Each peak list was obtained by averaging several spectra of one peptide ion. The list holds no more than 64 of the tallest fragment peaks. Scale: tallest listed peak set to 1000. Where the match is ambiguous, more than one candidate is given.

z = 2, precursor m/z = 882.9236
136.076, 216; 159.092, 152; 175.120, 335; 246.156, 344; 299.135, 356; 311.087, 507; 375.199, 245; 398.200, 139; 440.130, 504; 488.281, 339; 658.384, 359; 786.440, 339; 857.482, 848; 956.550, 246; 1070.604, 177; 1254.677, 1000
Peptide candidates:
  Y(diox)DEAPSNVAQAVIEAR (confidence 99%)
Chemical formula: C74H117N21O29; Calculated monoisotopic mass: 1763.8326 Da; Protein's organism: Escherichia coli; Order not shown by the fragments: Y1-D2, P5-S6, A11-V12
Peaks accounted for: 1254.677 = y12, 857.482 = y8, 311.087 = b2, 440.130 = b3, 658.384 = y6, 299.135 = PSN internal, 246.156 = y2, 488.281 = y4, 786.440 = y7, 175.120 = y1, 956.550 = y9, 375.199 = y3, 136.076 = immonium Y, 1070.604 = y10, 398.200 = PSNV internal

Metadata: Organism(s): Escherichia coli. The experiment used HCD for fragmentation.